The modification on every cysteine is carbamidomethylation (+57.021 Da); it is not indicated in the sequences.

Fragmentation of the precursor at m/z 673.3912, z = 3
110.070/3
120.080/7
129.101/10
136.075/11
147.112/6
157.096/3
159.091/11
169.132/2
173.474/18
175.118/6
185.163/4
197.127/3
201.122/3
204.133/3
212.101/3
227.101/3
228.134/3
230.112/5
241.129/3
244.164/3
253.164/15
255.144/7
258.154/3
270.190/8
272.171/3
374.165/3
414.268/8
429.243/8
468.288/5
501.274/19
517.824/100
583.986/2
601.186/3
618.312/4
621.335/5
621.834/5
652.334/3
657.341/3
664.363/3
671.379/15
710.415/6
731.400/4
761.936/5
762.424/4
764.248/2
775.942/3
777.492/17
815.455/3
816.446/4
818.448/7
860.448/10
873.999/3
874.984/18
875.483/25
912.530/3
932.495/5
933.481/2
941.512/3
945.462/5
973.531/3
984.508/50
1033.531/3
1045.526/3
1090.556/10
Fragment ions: 175.118 -> y_1+ +R | 272.171 -> y_2+ +P | 468.288 -> y_4+ +PV | 777.492 -> y_7+ +PVI | 517.824 -> y_9++ +TR | 761.936 -> y_13++ | 874.984 -> y_15++ +PE | 270.190 -> b_2+ +LR | 984.508 -> b_8+ | 621.335 -> b_10++ +TR | 775.942 -> b_13++ +PVI | 873.999 -> b_15++ +PV | 255.144 -> y_2-NH3+ | 253.164 -> b_2-NH3+ | 815.455 -> b_14-H2O++ | 169.132 -> internal PV-CO | 197.127 -> internal PV | 227.101 -> internal PE | 258.154 -> internal TR | 136.075 -> immonium Y | 621.834 -> b_10++ isotope | 875.483 -> y_15++ isotope
Ranking:
1. LRPEYPIDTRPVIPVPR: 90%
Chemical formula: C93H152N26O24
Calculated monoisotopic mass: 2017.1473 Da
Intensity explained: 57%
Cleavages seen: 7 of 16
Measured neutral mass: 2017.152 Da

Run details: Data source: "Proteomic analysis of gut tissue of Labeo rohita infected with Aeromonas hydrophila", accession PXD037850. Derived from Labeo rohita. Experimental condition: material: intestine tissue; treatment: vehicle (PBS injection); time: 48 hours post infection. Digestion protease: trypsin. MS2 spectra: HCD, acquired on Orbitrap Fusion.